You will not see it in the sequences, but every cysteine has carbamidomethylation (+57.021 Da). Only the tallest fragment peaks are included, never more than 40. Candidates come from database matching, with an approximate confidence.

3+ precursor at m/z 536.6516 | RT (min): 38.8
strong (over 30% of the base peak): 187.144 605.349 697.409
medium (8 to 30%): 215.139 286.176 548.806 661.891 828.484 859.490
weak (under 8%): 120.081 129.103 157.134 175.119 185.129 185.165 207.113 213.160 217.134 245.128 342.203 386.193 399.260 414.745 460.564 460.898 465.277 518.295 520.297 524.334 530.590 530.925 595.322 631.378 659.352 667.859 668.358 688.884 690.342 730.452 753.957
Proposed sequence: TLAILGCLNKHVIR
Certainty: almost certain
PTMs: only the fixed ones
Bond coverage: 8 of 13
Measured neutral mass: 1606.933 Da
Identified fragments: 157.134 is int. LA-CO; 175.119 is y1; 185.129 is int. LA; 185.165 is int. VI-CO; 187.144 is a2; 213.160 is int. VI; 215.139 is b2; 286.176 is b3; 399.260 is b4; 465.277 is y12³⁺; 520.297 is y8²⁺; 524.334 is y4; 548.806 is y9²⁺; 605.349 is y10²⁺; 661.891 is y11²⁺; 697.409 is y12²⁺; 753.957 is y13²⁺

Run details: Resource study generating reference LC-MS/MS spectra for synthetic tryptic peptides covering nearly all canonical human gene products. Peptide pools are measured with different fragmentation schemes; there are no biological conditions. The sample: run type: standard. Fragmentation mode: HCD. Sample: chemically synthesised peptides.